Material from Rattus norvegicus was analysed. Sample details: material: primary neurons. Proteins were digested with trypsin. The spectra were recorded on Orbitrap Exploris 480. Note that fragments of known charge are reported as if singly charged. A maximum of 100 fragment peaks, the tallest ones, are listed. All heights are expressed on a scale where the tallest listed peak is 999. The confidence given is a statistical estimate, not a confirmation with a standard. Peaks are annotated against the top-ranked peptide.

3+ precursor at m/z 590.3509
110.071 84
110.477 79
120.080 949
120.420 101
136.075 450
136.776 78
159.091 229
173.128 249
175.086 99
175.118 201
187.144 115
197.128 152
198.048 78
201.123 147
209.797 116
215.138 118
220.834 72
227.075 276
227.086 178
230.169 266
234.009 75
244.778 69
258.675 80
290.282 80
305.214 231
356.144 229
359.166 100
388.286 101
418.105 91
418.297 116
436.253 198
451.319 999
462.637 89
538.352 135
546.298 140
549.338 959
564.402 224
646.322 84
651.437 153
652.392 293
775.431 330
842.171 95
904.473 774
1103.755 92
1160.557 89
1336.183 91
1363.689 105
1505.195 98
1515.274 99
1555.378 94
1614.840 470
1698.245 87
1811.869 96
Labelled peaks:
305.214,intact tag
356.144,int. PEE
436.253,b1+
451.319,y1+
549.338,b2+
564.402,y2+
651.437,y3+
775.431,b4+
904.473,b5+
Possible sequences: {"(+304.21)-MLPEEITSLK(+304.21)": "confident"}
Calculated monoisotopic mass: 1768.0302 Da | Mass error: +0.4 ppm | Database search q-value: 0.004 | From protein: Leucine rich repeat containing 40 (Lrrc40, A0A8I6GL58) | Taxon: Rattus norvegicus | Order not fixed by the main ion series: P3-E4, I6-T7